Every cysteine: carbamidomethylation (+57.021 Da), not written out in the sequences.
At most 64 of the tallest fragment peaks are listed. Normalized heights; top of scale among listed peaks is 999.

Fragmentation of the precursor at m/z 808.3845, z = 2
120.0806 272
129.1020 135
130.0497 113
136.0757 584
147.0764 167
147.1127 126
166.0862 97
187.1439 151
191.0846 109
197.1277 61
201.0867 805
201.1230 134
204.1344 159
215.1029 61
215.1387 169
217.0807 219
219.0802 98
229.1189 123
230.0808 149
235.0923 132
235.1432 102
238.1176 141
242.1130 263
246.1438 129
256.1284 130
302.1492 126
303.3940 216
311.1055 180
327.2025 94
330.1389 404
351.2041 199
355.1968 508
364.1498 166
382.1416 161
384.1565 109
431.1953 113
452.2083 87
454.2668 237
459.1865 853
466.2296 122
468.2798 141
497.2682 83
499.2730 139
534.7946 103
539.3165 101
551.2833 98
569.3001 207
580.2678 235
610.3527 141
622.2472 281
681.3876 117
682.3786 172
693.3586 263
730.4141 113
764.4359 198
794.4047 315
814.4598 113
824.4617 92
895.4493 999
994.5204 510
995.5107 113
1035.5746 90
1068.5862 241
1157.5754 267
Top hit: [-17.0265]-QFAEYVTTLNDFGK
Certainty: 0.99
Mods: cyclisation to pyroglutamate on the N-terminus
Elemental formula: C75H106N16O24
Calculated mass: 1614.7566 Da
Precursor mass error: -1.3 ppm
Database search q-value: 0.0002
Peak annotations:
147.1127,y1+ +K
204.1344,y2+ +G
351.2041,y3+ +F
466.2296,y4+ +D
580.2678,y5+ +N
693.3586,y6+ +L
794.4047,y7+ +T
895.4493,y8+ +T
994.5204,y9+ +V
1157.5754,y10+ +Y
330.1389,b3+ +[-17.0265]-QFA
459.1865,b4+ +E
622.2472,b5+ +Y
129.1020,y1-H2O+
302.1492,a3+
431.1953,a4+
187.1439,int. TL-CO
197.1277,int. TL-H2O
201.0867,int. AE
201.1230,int. VT
215.1387,int. TL
364.1498,int. AEY
120.0806,imm(F)
136.0757,imm(Y)

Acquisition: Protease: trypsin. Fragmentation by HCD.